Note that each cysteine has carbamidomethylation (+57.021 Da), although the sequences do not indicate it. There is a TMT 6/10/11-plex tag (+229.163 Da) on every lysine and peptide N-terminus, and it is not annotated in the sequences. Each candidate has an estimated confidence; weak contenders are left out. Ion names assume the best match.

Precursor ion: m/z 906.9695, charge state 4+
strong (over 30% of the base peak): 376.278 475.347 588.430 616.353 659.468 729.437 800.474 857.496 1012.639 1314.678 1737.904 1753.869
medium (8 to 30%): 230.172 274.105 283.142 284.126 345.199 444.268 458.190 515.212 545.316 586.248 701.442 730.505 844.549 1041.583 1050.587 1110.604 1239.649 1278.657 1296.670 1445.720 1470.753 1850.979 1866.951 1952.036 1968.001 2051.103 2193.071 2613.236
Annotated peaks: 376.278 (y(1)) | 475.347 (y(2)) | 588.430 (y(3)) | 659.468 (y(4)) | 730.505 (y(5)) | 844.549 (y(6)) | 1012.639 (y(8)) | 1753.869 (y(15)) | 1866.951 (y(16)) | 1968.001 (y(17)) | 345.199 (b(1)) | 444.268 (b(2)) | 545.316 (b(3)) | 616.353 (b(4)) | 729.437 (b(5)) | 800.474 (b(6)) | 857.496 (b(7)) | 1041.583 (b(9)) | 1314.678 (b(12)) | 1445.720 (b(13)) | 2193.071 (b(20)) | 2613.236 (b(24)) | 1110.604 (b(10)-H2O) | 1239.649 (b(11)-H2O) | 1296.670 (b(12)-H2O) | 701.442 (a(5)) | 274.105 (int SEG) | 283.142 (int PAN) | 284.126 (int ADP) | 458.190 (int PSSEG) | 230.172 (tag ion)
Putative peptide: DVTAIAGPSSEGMLVTLPADFSADPANAALVK and a calcium ion in place of two protons (+37.947 Da), position not fixed by the fragments
Reliability: fairly high
Taxon: Cupriavidus necator

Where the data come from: The sample was prepared from Cupriavidus necator H16. Experimental condition: strain: H16; material: cells. Proteins were cut into peptides with trypsin. The data come from Q Exactive. Charge deconvolution was applied to those fragments whose charge was readable.